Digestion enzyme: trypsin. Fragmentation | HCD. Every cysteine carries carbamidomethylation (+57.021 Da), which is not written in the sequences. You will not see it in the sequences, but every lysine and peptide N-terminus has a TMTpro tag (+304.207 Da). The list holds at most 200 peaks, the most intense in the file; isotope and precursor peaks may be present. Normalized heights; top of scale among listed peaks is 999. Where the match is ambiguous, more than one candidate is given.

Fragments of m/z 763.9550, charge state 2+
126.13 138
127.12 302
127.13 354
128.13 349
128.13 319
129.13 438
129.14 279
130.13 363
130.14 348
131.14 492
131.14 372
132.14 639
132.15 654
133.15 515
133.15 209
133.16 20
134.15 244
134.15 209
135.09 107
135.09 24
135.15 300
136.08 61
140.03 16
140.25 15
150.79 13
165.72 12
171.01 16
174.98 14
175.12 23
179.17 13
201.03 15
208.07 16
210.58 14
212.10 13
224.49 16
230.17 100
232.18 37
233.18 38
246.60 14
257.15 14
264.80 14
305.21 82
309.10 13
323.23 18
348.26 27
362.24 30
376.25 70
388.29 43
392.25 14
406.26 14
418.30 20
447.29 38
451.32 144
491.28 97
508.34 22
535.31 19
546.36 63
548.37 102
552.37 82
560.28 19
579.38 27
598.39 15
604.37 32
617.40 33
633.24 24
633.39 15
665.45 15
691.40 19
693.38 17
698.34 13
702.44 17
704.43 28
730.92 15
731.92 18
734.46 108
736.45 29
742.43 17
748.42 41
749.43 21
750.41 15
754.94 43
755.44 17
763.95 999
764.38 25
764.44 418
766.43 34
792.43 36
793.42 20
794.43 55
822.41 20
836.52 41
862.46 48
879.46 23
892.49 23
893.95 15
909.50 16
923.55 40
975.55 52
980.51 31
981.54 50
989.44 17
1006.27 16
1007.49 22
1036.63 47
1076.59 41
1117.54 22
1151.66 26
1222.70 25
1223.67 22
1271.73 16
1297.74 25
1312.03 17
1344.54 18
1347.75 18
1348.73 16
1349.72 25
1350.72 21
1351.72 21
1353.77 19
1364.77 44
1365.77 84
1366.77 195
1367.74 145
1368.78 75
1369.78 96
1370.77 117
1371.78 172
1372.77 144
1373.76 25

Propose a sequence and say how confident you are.
ADISGNITK (0.99)

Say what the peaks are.
451.32 is y1, 552.37 is y2, 665.45 is y3, 836.52 is y5, 923.55 is y6, 1036.63 is y7, 1151.66 is y8, 376.25 is b1, 491.28 is b2, 604.37 is b3, 691.40 is b4, 748.42 is b5, 862.46 is b6, 975.55 is b7, 1076.59 is b8, 348.26 is a1, 754.94 is parent-18^2+, 763.95 is parent^2+, 305.21 is whole tag, 126.13 is reporter ion, 127.12 is reporter ion, 127.13 is reporter ion, 128.13 is reporter ion, 128.13 is reporter ion, 129.13 is reporter ion, 129.14 is reporter ion, 130.13 is reporter ion, 130.14 is reporter ion, 131.14 is reporter ion, 131.14 is reporter ion, 132.14 is reporter ion, 132.15 is reporter ion, 133.15 is reporter ion, 133.15 is reporter ion, 133.16 is reporter ion, 134.15 is reporter ion, 134.15 is reporter ion, 135.15 is reporter ion, 749.43 is b5 isotope, 755.44 is parent-18^2+ isotope

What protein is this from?
Glycolipid transfer protein (Gltp, Q9JL62), residues 47 to 55.

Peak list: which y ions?
y1, y2, y3, y5, y6, y7 and y8.

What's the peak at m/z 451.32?
m/z 451.32 is identified as y1, representing the last residue (K), charge 1+.

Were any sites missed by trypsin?
No.